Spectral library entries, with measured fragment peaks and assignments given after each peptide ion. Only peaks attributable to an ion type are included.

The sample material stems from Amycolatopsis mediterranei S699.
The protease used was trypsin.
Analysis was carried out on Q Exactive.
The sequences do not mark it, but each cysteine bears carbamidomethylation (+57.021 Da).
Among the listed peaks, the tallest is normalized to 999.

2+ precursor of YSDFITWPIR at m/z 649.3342
{120.081, 197} [Imm-F]
{136.076, 999} [Imm-Y]
{175.119, 160} [y1]
{215.137, 43} [internal-IT]
{223.108, 240} [a2]
{251.102, 148} [b2]
{348.118, 195} [b3-H2O]
{350.133, 52} [internal-SDF]
{366.129, 278} [b3]
{368.229, 149} [y3-NH3]
{385.254, 238} [y3]
{571.332, 198} [y4]
{672.382, 508} [y5]
{785.461, 169} [y6]
{932.532, 119} [y7]
{1047.546, 54} [y8]
Match confidence: 99%

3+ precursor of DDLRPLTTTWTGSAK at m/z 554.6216
{129.102, 999} [y1-H2O]
{130.086, 190} [y1-NH3]
{147.112, 289} [y1]
{159.091, 585} [Imm-W]
{200.139, 82} [y2-H2O]
{203.065, 157} [a2]
{218.150, 145} [y2]
{231.061, 159} [b2]
{305.181, 133} [y3]
{362.201, 317} [y4]
{463.250, 670} [y5]
{498.753, 577} [b9-NH3^2]
{533.280, 87} [y10^2]
{597.299, 52} [b5]
{649.330, 468} [y6]
{682.388, 51} [a6]
{710.387, 268} [b6]
{750.371, 175} [y7]
{793.425, 158} [b7-H2O]
{811.429, 83} [b7]
{996.496, 298} [b9-NH3]
Match confidence: 99%

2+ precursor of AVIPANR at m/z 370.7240
{70.066, 137} [Imm-P]
{72.081, 153} [Imm-V]
{86.097, 813} [Imm-L/I]
{141.102, 17} [internal-PA-CO]
{143.118, 371} [a2]
{158.092, 14} [y1-NH3]
{169.097, 20} [internal-PA]
{171.113, 359} [b2]
{175.119, 196} [y1]
{229.129, 309} [y4^2]
{272.135, 31} [y2-NH3]
{283.139, 16} [internal-PAN]
{284.198, 19} [b3]
{285.671, 32} [y5^2]
{289.162, 23} [y2]
{360.199, 70} [y3]
{439.240, 19} [y4-H2O]
{440.224, 73} [y4-NH3]
{457.251, 999} [y4]
{570.335, 185} [y5]
Match confidence: 99%

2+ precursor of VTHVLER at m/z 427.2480
{72.081, 543} [Imm-V]
{74.061, 169} [Imm-T]
{84.045, 71} [Imm-E-H2O]
{86.097, 245} [Imm-L/I]
{102.055, 20} [Imm-E]
{110.071, 569} [Imm-H]
{112.087, 56} [Imm-R-NH3]
{158.092, 53} [y1-NH3]
{173.128, 234} [a2]
{175.119, 387} [y1]
{183.112, 26} [b2-H2O]
{201.123, 97} [b2]
{209.139, 167} [internal-HV-CO]
{221.104, 48} [internal-TH-H2O]
{237.134, 169} [internal-HV]
{239.114, 149} [internal-TH]
{304.162, 44} [y2]
{320.169, 97} [b3-H2O]
{327.190, 999} [y5^2]
{338.181, 200} [b3]
{368.707, 59} [y6-H2O^2]
{377.714, 384} [y6^2]
{417.244, 532} [y3]
{516.313, 761} [y4]
{653.371, 357} [y5]
{754.415, 53} [y6]
Match confidence: 99%

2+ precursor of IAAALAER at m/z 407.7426
{84.045, 174} [Imm-E-H2O]
{86.097, 999} [Imm-L/I]
{102.055, 45} [Imm-E]
{112.087, 13} [Imm-R-NH3]
{157.133, 229} [a2]
{158.092, 23} [y1-NH3]
{175.119, 195} [y1]
{185.128, 215} [b2]
{214.117, 12} [internal-AAA]
{256.164, 80} [b3]
{299.207, 12} [a4]
{304.159, 11} [y2]
{327.201, 14} [b4]
{375.194, 55} [y3]
{488.276, 77} [y4]
{559.315, 102} [y5]
{630.356, 306} [y6]
{701.390, 122} [y7]
Match confidence: 99%

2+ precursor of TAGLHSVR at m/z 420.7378
{60.045, 78} [Imm-S]
{72.081, 352} [Imm-V]
{74.060, 604} [a1]
{86.097, 999} [Imm-L/I]
{110.071, 349} [Imm-H]
{112.087, 100} [Imm-R-NH3]
{145.097, 430} [a2]
{155.081, 82} [b2-H2O]
{158.092, 43} [y1-NH3]
{173.091, 247} [b2]
{175.119, 703} [y1]
{230.113, 157} [b3]
{249.643, 190} [y4^2]
{334.700, 169} [y6^2]
{361.218, 165} [y3]
{370.216, 177} [y7^2]
{411.731, 92} [parent-H2O^2]
{498.276, 336} [y4]
{668.385, 317} [y6]
Match confidence: 98%